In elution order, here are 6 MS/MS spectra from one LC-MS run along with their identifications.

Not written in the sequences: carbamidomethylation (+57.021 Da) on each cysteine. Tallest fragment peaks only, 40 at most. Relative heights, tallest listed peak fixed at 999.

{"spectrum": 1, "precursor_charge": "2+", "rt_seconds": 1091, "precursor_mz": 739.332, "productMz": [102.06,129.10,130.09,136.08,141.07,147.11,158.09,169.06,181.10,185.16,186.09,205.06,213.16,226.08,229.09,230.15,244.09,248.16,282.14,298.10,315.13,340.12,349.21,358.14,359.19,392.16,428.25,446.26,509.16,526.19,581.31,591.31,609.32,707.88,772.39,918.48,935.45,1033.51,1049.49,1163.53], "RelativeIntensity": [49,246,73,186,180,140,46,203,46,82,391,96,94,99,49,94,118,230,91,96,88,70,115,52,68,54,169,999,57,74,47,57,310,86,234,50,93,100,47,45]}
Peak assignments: 102.06 imm E, 129.10 y1-H2O, 130.09 y1-NH3, 136.08 imm Y, 147.11 y1, 158.09 a2, 169.06 b2-NH3, 186.09 b2, 226.08 internal-NE-H2O, 229.09 internal-NN, 230.15 y2-H2O, 244.09 internal-NE, 248.16 y2, 298.10 b3-NH3, 315.13 b3, 340.12 internal-NEN-H2O, 349.21 y3, 358.14 internal-NEN, 392.16 internal-NNY, 428.25 y4-H2O, 446.26 y4, 526.19 b5-NH3, 591.31 y5-H2O, 609.32 y5, 772.39 y6, 935.45 y7, 1049.49 y8, 1163.53 y9
Proposed peptides:
1. ANENNYYYPTTK [99%]
Monoisotopic mass: 1476.6521 Da
Neutral mass: 1476.649 Da

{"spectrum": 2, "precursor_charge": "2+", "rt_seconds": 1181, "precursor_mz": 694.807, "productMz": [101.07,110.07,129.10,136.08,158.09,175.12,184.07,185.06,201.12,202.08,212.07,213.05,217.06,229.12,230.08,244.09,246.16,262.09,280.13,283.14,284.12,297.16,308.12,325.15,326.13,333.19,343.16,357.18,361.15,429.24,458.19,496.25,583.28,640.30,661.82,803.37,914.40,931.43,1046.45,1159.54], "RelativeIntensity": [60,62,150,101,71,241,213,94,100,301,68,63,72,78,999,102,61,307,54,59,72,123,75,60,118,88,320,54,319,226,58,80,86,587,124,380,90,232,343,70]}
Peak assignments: 101.07 imm Q, 136.08 imm Y, 158.09 y1-NH3, 175.12 y1, 201.12 internal-DI-CO, 202.08 a2, 212.07 b2-H2O, 213.05 b2-NH3, 229.12 internal-DI, 230.08 b2, 244.09 internal-DQ, 246.16 y2, 308.12 internal-YGS, 325.15 b3-H2O, 326.13 b3-NH3, 333.19 y3, 343.16 b3, 357.18 internal-IDQ, 458.19 b4, 496.25 y4, 583.28 y5, 640.30 y6, 803.37 y7, 914.40 y8-NH3, 931.43 y8, 1046.45 y9, 1159.54 y10
Proposed peptides:
1. NDIDQYGSYSAR [99%]
Monoisotopic mass: 1387.6004 Da
Neutral mass: 1387.599 Da

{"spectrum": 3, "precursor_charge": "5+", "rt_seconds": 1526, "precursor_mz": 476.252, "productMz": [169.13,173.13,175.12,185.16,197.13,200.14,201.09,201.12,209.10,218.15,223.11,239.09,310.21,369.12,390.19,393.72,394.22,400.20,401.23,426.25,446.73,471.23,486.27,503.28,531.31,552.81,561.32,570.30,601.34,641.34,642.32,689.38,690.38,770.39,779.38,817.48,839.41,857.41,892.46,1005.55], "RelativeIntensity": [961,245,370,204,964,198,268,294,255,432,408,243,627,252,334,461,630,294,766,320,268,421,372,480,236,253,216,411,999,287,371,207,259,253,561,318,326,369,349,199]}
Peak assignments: 169.13 internal-VP-CO, 197.13 internal-VP, 200.14 y2-H2O, 201.09 internal-AE, 201.12 y2-NH3, 209.10 internal-HA, 218.15 y2, 310.21 internal-PVI, 390.19 y7^2, 400.20 b3, 401.23 y11^3, 426.25 y4, 446.73 y8^2, 471.23 b4, 503.28 y9^2, 552.81 y10^2, 570.30 b5, 601.34 y11^2, 641.34 b6, 642.32 y6, 770.39 b7, 779.38 y7, 839.41 b8-H2O, 857.41 b8, 892.46 y8, 1005.55 y9
Proposed peptides:
1. YVHAVAESYGVPVILHTDHAAK [99%]
Monoisotopic mass: 2376.2226 Da
Neutral mass: 2376.224 Da

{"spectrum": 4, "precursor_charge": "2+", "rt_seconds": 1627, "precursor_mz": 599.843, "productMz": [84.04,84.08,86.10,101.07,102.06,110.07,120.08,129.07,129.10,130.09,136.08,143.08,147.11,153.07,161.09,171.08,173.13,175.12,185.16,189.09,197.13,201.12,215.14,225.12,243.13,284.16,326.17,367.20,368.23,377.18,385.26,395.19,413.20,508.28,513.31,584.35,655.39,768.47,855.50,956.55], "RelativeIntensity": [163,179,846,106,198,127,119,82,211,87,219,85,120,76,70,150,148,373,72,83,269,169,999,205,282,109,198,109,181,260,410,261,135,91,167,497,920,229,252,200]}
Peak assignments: 84.04 imm E-H2O, 86.10 imm L/I, 101.07 imm Q, 102.06 a1, 143.08 internal-AA, 161.09 internal-TS-CO, 171.08 internal-TS-H2O, 173.13 internal-SL-CO, 175.12 y1, 189.09 internal-TS, 201.12 internal-SL, 215.14 a2, 225.12 b2-H2O, 243.13 b2, 326.17 b3-H2O, 368.23 y3-NH3, 385.26 y3, 413.20 b4-H2O, 513.31 y4, 584.35 y5, 655.39 y6, 768.47 y7, 855.50 y8, 956.55 y9
Proposed peptides:
1. ELTSLAAQPIR [99%]
Monoisotopic mass: 1197.6717 Da
Neutral mass: 1197.671 Da

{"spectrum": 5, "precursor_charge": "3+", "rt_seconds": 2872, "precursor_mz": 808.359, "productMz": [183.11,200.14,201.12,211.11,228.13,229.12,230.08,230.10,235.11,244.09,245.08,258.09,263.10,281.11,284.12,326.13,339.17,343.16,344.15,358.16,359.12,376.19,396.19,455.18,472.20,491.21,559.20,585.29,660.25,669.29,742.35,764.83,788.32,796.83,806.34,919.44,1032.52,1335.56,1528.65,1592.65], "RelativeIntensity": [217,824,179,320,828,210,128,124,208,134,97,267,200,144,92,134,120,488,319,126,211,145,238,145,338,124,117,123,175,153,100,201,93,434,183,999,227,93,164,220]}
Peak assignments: 200.14 a2, 211.11 b2-NH3, 228.13 b2, 326.13 b3-NH3, 343.16 b3, 344.15 internal-DID, 376.19 internal-IDF, 491.21 internal-DIDF, 559.20 internal-PCWD, 669.29 y6, 742.35 y7-CH4SO, 764.83 y13-CH4SO^2, 796.83 y13^2, 806.34 y7, 1335.56 y11, 1528.65 y13-CH4SO, 1592.65 y13
Proposed peptides:
1. NLDIDFLPCWDEVHSSNM(ox)SK [90%]
Monoisotopic mass: 2422.0569 Da
Neutral mass: 2422.055 Da
Probable second peptide in the scan: INDELLPAMNMDLK, 2+, precursor 808.91. Ions: 472.20 b4, 585.29 b5, 919.44 y8, 1032.52 y9

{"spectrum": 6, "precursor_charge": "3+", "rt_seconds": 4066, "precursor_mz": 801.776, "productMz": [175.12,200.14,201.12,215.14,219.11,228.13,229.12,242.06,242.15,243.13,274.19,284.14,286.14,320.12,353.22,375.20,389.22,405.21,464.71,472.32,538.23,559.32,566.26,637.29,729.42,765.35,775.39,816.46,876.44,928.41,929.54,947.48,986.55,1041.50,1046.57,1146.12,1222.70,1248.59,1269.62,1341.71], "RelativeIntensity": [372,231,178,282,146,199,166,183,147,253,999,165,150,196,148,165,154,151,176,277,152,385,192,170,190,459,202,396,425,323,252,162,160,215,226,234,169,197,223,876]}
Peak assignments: 175.12 y1, 201.12 a2, 229.12 b2, 242.15 internal-ALG, 286.14 b3, 320.12 internal-DGF, 389.22 internal-FALG, 472.32 y4, 729.42 y7, 816.46 y8, 929.54 y9, 1341.71 y12
Proposed peptides:
1. IDGFFALGLKPWEISAADLIAR [90%]
Monoisotopic mass: 2402.2998 Da
Neutral mass: 2402.306 Da

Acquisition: The sample comes from Aliivibrio salmonicida LFI1238. Conditions of this sample: strain: LFI1238; medium: minimal medium with 1% beta-chitin as sole carbon source; time: mid-exponential phase. Enzyme used for proteolysis: trypsin. The fragmentation method was HCD, and the measurements were made on Q Exactive.